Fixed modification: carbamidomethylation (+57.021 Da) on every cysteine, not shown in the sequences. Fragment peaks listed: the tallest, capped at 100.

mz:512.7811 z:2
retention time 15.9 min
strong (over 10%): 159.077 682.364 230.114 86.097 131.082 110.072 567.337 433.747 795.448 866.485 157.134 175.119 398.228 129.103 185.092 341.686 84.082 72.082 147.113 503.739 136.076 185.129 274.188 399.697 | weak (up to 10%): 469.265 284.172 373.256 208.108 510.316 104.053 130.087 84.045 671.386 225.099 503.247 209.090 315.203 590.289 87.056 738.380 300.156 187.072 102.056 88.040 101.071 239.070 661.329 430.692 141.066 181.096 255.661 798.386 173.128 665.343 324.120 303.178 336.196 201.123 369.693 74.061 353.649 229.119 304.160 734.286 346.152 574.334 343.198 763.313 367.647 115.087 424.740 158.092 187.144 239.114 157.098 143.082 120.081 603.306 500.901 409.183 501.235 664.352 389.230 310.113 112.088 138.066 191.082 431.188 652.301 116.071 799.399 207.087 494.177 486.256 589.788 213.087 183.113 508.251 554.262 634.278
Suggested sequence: SAAIDGHVVR (99%)
Mods: none | Precursor error: +1.5 ppm | Intensity explained: 73% | Cleavages seen: 9 of 9 | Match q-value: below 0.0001 | Protein's organism: Photorhabdus laumondii | Order not shown by the fragments: none
Marked peaks:
175.119  y1
274.188  y2
373.256  y3
510.316  y4
567.337  y5
284.172  y5^2
682.364  y6
341.686  y6^2
795.448  y7
398.228  y7^2
866.485  y8
433.747  y8^2
469.265  y9^2
159.077  b2
230.114  b3
343.198  b4
652.301  b7
158.092  y1-NH3
664.352  y6-H2O
665.343  y6-NH3
424.740  y8-H2O^2
141.066  b2-H2O
131.082  a2
315.203  a4
115.087  int. AA-CO
143.082  int. AA
157.134  int. AI-CO
185.129  int. AI
201.123  int. ID-CO
229.119  int. ID
300.156  int. AID
310.113  int. DGH
409.183  int. DGHV
72.082  immonium V
86.097  immonium L/I
88.040  immonium D
110.072  immonium H
112.088  immonium R-NH3

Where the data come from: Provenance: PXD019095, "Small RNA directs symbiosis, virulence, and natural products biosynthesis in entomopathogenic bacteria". Sample species: Photorhabdus laumondii. The digestion used trypsin. The instrument in this experiment was Q Exactive.